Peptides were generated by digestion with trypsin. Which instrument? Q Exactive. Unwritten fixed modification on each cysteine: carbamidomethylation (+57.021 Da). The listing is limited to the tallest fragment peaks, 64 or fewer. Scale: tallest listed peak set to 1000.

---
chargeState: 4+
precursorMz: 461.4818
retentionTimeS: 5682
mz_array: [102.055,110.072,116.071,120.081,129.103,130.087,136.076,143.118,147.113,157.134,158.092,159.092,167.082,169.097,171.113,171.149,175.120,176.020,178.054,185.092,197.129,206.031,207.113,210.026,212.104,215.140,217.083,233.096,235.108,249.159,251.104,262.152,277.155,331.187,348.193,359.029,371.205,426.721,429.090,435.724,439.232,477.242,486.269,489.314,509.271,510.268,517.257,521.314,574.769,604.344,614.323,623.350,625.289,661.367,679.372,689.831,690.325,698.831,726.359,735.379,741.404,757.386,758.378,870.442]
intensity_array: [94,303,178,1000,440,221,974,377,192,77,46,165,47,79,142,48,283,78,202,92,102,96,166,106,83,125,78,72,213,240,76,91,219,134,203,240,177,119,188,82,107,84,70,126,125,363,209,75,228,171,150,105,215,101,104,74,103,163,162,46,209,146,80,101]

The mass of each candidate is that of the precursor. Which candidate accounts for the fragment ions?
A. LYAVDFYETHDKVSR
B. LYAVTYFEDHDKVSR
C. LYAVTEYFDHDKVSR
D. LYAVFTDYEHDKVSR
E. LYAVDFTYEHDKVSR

Chosen: D (LYAVFTDYEHDKVSR). The number of matched b and y ions is 9 for A, 9 for B, 9 for C, 14 for D and 12 for E.

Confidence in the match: 99%
Fragment ions: 102.06 = imm(E), 110.07 = imm(H), 120.08 = imm(F), 136.08 = imm(Y), 143.12 = int(AV-CO), 158.09 = y1-NH3, 171.11 = int(AV), 175.12 = y1, 207.11 = int(YA-CO), 217.08 = int(TD), 235.11 = int(YA), 249.16 = a2, 262.15 = y2, 277.16 = b2, 348.19 = b3, 371.21 = y6 2+, 426.72 = y7-H2O 2+, 435.72 = y7 2+, 489.31 = y4, 517.26 = y8 2+, 574.77 = y9 2+, 604.34 = y5, 625.29 = y10 2+, 689.83 = y11-H2O 2+, 690.33 = y11-NH3 2+, 698.83 = y11 2+, 741.40 = y6, 870.44 = y7